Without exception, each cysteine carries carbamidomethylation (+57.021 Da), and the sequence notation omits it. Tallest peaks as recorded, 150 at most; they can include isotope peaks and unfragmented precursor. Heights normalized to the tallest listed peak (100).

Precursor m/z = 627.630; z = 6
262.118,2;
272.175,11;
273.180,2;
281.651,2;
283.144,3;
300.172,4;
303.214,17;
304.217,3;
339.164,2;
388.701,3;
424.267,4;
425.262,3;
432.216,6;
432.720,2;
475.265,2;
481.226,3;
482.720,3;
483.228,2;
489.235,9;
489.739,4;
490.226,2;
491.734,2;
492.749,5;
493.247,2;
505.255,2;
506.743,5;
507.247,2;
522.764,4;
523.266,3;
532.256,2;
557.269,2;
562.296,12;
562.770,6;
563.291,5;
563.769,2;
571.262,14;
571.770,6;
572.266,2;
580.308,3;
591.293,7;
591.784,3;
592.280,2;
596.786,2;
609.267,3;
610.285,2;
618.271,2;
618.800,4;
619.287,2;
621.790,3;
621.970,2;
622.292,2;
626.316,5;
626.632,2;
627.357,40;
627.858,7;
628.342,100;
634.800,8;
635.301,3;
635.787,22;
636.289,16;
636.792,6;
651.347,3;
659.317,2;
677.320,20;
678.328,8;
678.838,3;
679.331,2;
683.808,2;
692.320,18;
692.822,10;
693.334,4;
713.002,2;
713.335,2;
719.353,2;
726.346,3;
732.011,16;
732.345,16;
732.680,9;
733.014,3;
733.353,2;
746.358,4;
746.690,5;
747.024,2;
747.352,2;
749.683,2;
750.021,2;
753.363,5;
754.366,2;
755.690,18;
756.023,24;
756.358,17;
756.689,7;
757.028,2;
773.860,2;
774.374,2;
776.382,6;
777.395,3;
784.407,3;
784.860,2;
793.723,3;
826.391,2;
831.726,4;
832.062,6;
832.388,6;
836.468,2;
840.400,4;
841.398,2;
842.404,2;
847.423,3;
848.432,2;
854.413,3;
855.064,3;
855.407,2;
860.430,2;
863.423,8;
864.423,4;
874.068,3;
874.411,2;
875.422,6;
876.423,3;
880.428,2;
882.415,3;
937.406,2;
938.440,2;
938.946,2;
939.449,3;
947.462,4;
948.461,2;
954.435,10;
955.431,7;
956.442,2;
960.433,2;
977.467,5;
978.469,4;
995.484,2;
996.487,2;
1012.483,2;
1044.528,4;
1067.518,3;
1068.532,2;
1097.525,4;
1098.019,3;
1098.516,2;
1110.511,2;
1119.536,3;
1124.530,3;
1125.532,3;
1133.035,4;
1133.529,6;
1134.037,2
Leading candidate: RPLGFGSCHEELYSSRPYGALDSGFNSVDSGDKR (0.99)
Mods: only the fixed ones | Calculated mass: 3759.7336 Da | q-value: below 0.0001 | Protein: DISP complex protein LRCH3 (LRCH3, Q96II8) | Position in protein: 289-322 | Protein's organism: Homo sapiens | Residues whose order the peaks leave open: R1-G4, F5-C8, S14-Y18, L21-D22, S23-G24, G31-D32, K33-R34
Ion assignments: b20 3+ 13C at 756.023, b11 2+ at 635.787, y6 at 677.320, b20 3+ at 755.690, b12 2+ at 692.320, b20 3+ 13C2 at 756.358, y2 at 303.214, b19 3+ at 732.011, b19 3+ 13C at 732.345, b11 2+ 13C at 636.289, b10 2+ at 571.262, y5 at 562.296, b12 2+ 13C at 692.822, y9 2+ at 489.235, b19 3+ 13C2 at 732.680, y8 at 863.423, y12 2+ at 634.800, y6 13C at 678.328, b20 3+ 13C3 at 756.689, y10 2+ at 562.770, b22 3+ 13C at 832.062, y8 2+ at 432.216, b8 at 875.422, b11 2+ 13C2 at 636.792, y7 at 776.382, b20 2+ 13C at 1133.529, y9 at 977.467, b9 2+ at 506.743, y8 13C at 864.423, y9 2+ 13C at 489.739, y9 13C at 978.469, b4 at 424.267, b19 2+ at 1097.525, b22 3+ at 831.726, b20 2+ at 1133.035, y12 2+ 13C at 635.301, y2 13C at 304.217, b19 2+ 13C at 1098.019, b19 3+ 13C3 at 733.014, y10 13C at 1125.532, b8 13C at 876.423, a8 at 847.423, y10 at 1124.530, y7 2+ at 388.701, y5 2+ at 281.651, b13 2+ at 773.860, b18 3+ 13C at 713.335, b20 2+ 13C2 at 1134.037, y6-H2O at 659.317, y6 2+ at 339.164, y9-NH3 at 960.433, FN internal at 262.118, b18 3+ at 713.002, b19 2+ 13C2 at 1098.516, a8 13C at 848.432, y8 2+ 13C at 432.720, y6 13C2 at 679.331, b9 at 1012.483, b12-NH3 2+ at 683.808, y4 at 475.265, b9 2+ 13C at 507.247

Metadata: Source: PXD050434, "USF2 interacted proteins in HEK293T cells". The sample was sourced from Homo sapiens. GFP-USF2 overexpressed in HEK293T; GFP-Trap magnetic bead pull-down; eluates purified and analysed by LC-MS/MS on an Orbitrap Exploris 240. The sample: strain: HEK293T; material: cells; genotype: overexpression of GFP-USF2; treatment: GFP-Trap pull-down (bait GFP-USF2); extract: GFP-Trap eluate. Digestion was done with trypsin. Instrument used: Orbitrap Exploris 240. Fragmentation used: HCD.